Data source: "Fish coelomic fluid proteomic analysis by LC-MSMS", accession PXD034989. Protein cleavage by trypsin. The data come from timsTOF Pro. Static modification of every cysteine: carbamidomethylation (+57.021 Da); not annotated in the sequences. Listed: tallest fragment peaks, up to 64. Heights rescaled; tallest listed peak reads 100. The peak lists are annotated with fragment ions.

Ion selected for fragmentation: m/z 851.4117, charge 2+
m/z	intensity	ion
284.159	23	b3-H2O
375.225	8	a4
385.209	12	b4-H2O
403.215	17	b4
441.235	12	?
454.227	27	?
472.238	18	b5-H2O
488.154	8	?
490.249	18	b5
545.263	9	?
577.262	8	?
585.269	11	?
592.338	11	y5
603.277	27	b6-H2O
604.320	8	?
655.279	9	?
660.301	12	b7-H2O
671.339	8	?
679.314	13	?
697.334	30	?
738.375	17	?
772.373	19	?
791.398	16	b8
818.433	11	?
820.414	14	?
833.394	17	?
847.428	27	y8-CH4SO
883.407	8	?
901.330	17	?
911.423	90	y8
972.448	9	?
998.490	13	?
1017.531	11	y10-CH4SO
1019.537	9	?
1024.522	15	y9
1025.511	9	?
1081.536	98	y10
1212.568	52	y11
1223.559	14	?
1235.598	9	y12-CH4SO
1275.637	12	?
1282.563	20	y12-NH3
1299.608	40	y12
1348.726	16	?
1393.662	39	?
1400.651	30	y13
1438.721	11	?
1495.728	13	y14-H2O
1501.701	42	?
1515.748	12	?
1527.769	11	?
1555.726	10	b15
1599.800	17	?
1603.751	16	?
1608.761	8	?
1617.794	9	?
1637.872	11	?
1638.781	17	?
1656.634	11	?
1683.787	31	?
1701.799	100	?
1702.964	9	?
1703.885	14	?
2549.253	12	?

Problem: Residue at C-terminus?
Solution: K, that is, lysine.

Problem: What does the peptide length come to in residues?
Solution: Number of residues: 16.

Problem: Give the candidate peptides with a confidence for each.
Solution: STLTSMGLGDM[Oxidation]FNLAK
Reliability: secure
Could also be: none in contention

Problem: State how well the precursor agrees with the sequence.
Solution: Compared with the calculated m/z (851.4129), the error amounts to -1.5 ppm.

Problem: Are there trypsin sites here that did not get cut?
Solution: None were missed.

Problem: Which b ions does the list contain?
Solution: b4, b5, b8 and b15.

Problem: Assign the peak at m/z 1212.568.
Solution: mz=1212.568; ion=y11; description=the last 11 residues (MGLGDMFNLAK), charge 1+